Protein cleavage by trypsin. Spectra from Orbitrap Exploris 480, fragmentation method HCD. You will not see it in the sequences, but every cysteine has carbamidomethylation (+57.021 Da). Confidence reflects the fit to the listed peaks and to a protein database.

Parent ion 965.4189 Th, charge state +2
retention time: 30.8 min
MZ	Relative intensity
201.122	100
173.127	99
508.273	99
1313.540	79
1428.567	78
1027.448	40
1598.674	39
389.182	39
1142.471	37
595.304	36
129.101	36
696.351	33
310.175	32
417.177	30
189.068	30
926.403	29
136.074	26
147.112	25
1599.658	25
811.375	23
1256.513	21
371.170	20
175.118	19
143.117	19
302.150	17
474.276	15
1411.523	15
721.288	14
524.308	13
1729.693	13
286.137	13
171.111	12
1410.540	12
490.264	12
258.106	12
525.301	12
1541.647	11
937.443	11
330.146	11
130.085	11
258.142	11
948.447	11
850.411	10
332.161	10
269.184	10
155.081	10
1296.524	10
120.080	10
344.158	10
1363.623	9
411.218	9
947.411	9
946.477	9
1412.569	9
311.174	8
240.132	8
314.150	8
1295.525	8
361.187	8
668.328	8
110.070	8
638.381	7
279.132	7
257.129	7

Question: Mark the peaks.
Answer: 147.11 is y1 | 310.18 is y2 | 411.22 is y3 | 508.27 is y4 | 595.30 is y5 | 696.35 is y6 | 811.38 is y7 | 926.40 is y8 | 1027.45 is y9 | 1142.47 is y10 | 1256.51 is y11 | 1313.54 is y12 | 1428.57 is y13 | 1541.65 is y14 | 1598.67 is y15 | 201.12 is b2 | 332.16 is b3 | 389.18 is b4 | 129.10 is y1-H2O | 130.09 is y1-NH3 | 490.26 is y4-H2O | 1295.53 is y12-H2O | 314.15 is b3-H2O | 371.17 is b4-H2O | 173.13 is a2 | 361.19 is a4 | 143.12 is int. GL-CO | 171.11 is int. GL | 189.07 is int. MG | 286.14 is int. GLD | 302.15 is int. LMG | 417.18 is int. MGLD | 136.07 is imm Y | 1296.52 is y12-H2O 13C

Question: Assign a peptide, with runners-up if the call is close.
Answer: SLMGLDGNDTDDTSPTYK (confidence 99%)